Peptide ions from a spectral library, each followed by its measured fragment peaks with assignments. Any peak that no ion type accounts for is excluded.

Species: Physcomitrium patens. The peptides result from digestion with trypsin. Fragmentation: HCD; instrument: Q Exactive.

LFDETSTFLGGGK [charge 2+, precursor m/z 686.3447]
120.081|100 imm F
147.112|9 y1+
233.166|74 a2+
261.159|11 b2+
318.178|31 y4+
431.264|16 y5+
766.408|23 y8+
867.456|24 y9+
1111.533|50 b10+
Posterior probability: 0.99

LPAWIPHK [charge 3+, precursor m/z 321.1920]
110.072|24 imm H
147.113|18 y1+
159.091|24 imm W
283.497|33 y7+++
284.172|21 y2+
355.179|21 internal PAW
381.224|100 y3+
494.304|19 y4+
751.418|16 y6+
Posterior probability: 0.99

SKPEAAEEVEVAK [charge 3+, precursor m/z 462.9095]
102.055|55 imm E
129.102|100 y1-H2O+
130.086|17 y1-NH3+
147.112|47 y1+
159.113|18 y3++
199.107|13 b2-NH3+
201.122|16 y2-NH3+
216.133|11 b2+
218.150|33 y2+
298.140|27 internal PEA
317.217|28 y3+
358.160|14 internal EEV
369.175|14 internal PEAA
446.259|28 y4+
545.326|26 y5+
584.303|19 b6+
674.369|26 y6+
713.342|14 b7+
803.411|18 y7+
Posterior probability: 0.99

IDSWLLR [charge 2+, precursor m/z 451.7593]
159.091|22 imm W
175.119|24 y1+
201.124|48 a2+
229.118|43 b2+
246.122|8 internal SW-CO
274.119|12 internal SW
288.202|11 y2+
401.287|25 y3+
587.365|18 y4+
674.399|100 y5+
771.414|19 y6-H2O+
789.426|76 y6+
Posterior probability: 0.99